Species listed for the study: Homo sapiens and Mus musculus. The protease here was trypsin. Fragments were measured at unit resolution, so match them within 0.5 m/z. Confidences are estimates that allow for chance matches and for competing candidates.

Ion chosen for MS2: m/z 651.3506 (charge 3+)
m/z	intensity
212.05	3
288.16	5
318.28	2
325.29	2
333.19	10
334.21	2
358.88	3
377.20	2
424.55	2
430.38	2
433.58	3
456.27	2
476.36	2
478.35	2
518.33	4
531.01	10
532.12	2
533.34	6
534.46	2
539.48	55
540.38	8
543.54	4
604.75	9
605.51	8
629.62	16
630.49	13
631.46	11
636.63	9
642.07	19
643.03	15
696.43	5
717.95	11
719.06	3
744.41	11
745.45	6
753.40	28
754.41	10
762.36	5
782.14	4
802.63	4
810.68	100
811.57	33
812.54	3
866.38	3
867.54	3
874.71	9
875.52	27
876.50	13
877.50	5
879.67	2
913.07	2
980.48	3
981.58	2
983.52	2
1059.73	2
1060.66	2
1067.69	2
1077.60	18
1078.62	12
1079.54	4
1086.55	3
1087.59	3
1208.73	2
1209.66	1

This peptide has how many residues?
It contains 17 residues.

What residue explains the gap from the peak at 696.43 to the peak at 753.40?
Gap: 56.97 | Match: glycine (G) | Residue mass: 57.02

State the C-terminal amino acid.
Lysine, written K.

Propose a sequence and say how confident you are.
[Carbamidomethyl]-FKGQILMPNIGYGSNKK (0.85)

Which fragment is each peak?
b2+ (333.19), y7++ (377.20), y4+ (476.36), b4+ (518.33), y5+ (533.34), y5+ iso1 (534.46), y10++ (539.48), y11++ (604.75), y6+ (696.43), y13++ (717.95), b6+ (744.41), b6+ iso1 (745.45), y7+ (753.40), y7+ iso1 (754.41), y14++ (782.14), y15++ (810.68), y16++ (874.71), b7+ (875.52), b7+ iso1 (876.50), y9+ (980.48), y9+ iso1 (981.58), y10+ (1077.60), y10+ iso1 (1078.62), b9+ (1086.55), y11+ (1208.73), y11+ iso1 (1209.66)

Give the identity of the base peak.
m/z 810.68 = y15++; the last 15 residues (GQILMPNIGYGSNKK), charge 2+.